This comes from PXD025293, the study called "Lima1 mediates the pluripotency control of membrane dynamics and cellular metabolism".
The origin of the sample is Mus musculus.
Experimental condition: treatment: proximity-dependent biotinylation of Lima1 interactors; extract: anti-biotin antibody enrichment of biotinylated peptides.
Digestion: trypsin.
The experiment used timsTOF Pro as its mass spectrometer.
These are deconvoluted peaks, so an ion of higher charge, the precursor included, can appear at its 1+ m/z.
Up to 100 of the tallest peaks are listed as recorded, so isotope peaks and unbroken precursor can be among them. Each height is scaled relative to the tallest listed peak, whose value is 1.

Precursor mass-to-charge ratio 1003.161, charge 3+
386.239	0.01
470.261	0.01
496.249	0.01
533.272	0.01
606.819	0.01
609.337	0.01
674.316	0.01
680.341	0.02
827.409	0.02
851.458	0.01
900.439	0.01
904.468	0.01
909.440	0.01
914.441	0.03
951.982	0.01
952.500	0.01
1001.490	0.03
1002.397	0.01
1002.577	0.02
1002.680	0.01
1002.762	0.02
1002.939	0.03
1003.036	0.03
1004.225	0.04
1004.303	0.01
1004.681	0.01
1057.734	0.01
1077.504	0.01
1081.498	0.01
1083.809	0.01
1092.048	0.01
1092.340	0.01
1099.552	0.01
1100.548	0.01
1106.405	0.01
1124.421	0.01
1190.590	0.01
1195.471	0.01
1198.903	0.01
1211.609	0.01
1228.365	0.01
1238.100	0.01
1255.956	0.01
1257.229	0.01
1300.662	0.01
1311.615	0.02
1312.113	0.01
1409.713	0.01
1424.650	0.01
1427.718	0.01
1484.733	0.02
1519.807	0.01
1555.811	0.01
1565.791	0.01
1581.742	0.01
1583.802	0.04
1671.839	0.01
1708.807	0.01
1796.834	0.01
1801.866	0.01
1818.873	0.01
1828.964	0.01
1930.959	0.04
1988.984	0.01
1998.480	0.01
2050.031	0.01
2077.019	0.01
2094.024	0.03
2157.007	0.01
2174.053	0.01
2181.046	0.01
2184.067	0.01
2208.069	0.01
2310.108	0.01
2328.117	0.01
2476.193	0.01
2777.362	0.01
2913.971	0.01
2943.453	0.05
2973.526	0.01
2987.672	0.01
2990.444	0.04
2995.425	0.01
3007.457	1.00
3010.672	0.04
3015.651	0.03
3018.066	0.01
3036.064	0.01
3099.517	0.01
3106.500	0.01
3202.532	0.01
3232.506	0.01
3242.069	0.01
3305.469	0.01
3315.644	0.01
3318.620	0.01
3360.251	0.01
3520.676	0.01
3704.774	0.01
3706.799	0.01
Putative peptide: TEHKLEITMLSQGVSM[Dioxidation]LYSFFM[Oxidation]PAAK
Chance of being right: 0.20
Other possibilities: TEHKLEITM[Dioxidation]LSQGVSMLYSFFM[Oxidation]PAAK - 0.15
Fragment annotation (best match):
386.239,y4
496.249,b4
533.272,y5
609.337,b5
680.341,y6
827.409,y7
851.458,b7
900.439,b16-H2O(2+)
909.440,b16(2+)
914.441,y8
952.500,b8
1077.504,y9
1190.590,y10
1238.100,b21(2+)
1311.615,b22(2+)
1312.113,b22(2+) M+1
1930.959,b17
2094.024,b18
2157.007,y19
2181.046,b19
2310.108,b20-H2O
2328.117,b20
2777.362,y24
3007.457,precursor